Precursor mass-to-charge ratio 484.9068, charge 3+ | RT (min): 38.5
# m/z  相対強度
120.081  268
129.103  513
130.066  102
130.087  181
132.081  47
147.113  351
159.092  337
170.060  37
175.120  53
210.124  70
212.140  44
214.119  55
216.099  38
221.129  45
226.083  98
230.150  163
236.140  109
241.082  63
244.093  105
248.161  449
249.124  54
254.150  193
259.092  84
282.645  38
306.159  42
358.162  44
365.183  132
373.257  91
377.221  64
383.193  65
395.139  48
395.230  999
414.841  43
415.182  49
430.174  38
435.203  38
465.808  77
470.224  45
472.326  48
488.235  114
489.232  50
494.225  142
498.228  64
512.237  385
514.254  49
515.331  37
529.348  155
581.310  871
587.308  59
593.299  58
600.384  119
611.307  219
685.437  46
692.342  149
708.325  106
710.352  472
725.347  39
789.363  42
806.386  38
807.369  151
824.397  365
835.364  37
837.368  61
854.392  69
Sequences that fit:
* (ac)-TKEEVNEWFTK (firm)
Elemental formula: C66H97N15O22; Bonds covered: 6 of 10; Protein: mRNA turnover protein 4 homolog (MRTO4, Q9UKD2); Species: Homo sapiens; Precursor neutral mass: 1451.699 Da; Order not shown by the fragments: T1-V5
Fragment annotation: 395.230 (y3+) | 581.310 (y4+) | 129.103 (y1-H2O+) | 710.352 (y5+) | 248.161 (y2+) | 512.237 (b4-H2O+) | 824.397 (y6+) | 147.113 (y1+) | 159.092 (imm(W)) | 120.081 (imm(F)) | 611.307 (b5-H2O+) | 254.150 (b2-H2O+) | 130.087 (y1-NH3+) | 230.150 (y2-H2O+) | 807.369 (y6-NH3+) | 692.342 (y5-H2O+) | 244.093 (internal-NE) | 226.083 (internal-NE-H2O) | 259.092 (internal-EE) | 854.392 (b7-H2O+) | 383.193 (b3-H2O+) | 377.221 (y3-H2O+) | 241.082 (internal-EE-H2O) | 214.119 (internal-VN) | 249.124 (internal-FT) | 221.129 (internal-FT-CO) | 358.162 (internal-EEV) | 306.159 (b5-H2O++) | 725.347 (b6-H2O+) | 806.386 (y6-H2O+) | 430.174 (internal-NEW) | 435.203 (internal-WFT) | 282.645 (y4-NH3++) | 216.099 (internal-NE-CO)

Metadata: Taxonomy: Homo sapiens. Protease used: trypsin. The peptide ions were fragmented by HCD.